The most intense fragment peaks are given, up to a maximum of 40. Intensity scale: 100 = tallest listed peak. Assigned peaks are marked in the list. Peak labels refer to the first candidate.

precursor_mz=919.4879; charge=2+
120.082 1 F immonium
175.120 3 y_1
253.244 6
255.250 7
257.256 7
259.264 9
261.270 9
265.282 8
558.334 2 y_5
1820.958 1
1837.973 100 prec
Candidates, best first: {"(tmtpro)-AASGFNAIEDAQALR": "low"}

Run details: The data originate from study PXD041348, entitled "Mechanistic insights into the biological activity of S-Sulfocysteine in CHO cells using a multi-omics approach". The sample material stems from Cricetulus griseus. The protein sample was treated with trypsin for digestion. The mass spectrometer was timsTOF Pro.